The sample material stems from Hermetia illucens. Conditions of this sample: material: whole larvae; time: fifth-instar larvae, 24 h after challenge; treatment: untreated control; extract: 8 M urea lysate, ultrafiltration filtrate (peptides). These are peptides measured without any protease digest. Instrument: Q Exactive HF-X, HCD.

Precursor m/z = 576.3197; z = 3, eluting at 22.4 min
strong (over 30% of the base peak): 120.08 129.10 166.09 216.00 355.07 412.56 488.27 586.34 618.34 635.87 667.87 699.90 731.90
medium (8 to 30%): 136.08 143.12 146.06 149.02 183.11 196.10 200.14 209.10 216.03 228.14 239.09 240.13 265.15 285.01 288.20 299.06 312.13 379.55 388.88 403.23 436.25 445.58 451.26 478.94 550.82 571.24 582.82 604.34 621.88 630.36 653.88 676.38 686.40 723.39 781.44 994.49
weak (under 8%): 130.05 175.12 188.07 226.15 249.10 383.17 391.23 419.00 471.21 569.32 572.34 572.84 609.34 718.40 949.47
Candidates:
1. M[Oxidation]QKRKEPIHAVQVF 90%
PTMs: oxidation on M1
Formula: C77H127N23O20S
Precursor error: +1.4 ppm
Matched intensity: 35%
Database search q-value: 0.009
Source protein: Small ribosomal subunit protein uS9 (HERILL_LOCUS9348, A0A7R8UTT0)
Location: 1-14
Protein's organism: Hermetia illucens
Measured neutral mass: 1725.937 Da
Order taken from the database: M1-H9
Assigned peaks:
120.08: imm. F
166.09: y1
265.15: y2
582.82: b9^2+
609.34: b10-H2O^2+
618.34: b10^2+
667.87: b11^2+
723.39: b12-NH3^2+
731.90: b12^2+
781.44: b13^2+